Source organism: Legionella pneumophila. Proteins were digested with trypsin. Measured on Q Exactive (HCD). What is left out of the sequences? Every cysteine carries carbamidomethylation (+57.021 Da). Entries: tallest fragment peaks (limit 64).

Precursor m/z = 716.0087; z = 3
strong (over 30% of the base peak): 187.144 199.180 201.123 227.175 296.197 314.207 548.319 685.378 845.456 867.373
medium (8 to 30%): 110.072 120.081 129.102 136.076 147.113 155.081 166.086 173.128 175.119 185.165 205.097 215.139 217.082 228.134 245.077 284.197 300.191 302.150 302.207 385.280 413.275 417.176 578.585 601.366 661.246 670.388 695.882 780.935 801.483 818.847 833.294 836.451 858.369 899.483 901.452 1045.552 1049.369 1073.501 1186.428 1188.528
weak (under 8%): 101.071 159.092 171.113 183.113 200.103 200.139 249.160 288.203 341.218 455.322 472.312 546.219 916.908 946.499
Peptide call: ISIVPGFDEDGDTDHPYLR - near certain, 99%
Mods: none
Chemical formula: C95H140N24O33
Calculated monoisotopic mass: 2145.0015 Da
Precursor error: +1.3 ppm
Bonds covered: 10 of 18
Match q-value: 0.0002
Observed mass: 2145.004 Da
Specificity: one end was not made by the enzyme
Fragment matches:
imm H	110.072
imm F	120.081
imm Y	136.076
int(PG)	155.081
a2+	173.128
y1+	175.119
b2-H2O+	183.113
b2+	201.123
int(GF)	205.097
int(DT)	217.082
int(DE)	245.077
y2+	288.203
b3-H2O+	296.197
int(SIV)	300.191
int(PGF)	302.150
b3+	314.207
a4+	385.280
b4+	413.275
int(PGFD)	417.176
int(PGFDE)	546.219
y4+	548.319
int(PGFDED)	661.246
y5+	685.378
y14++	818.847
y15-H2O++	858.369
y15++	867.373
y7+	901.452
y16++	916.908
p++	1073.501
y10+	1188.528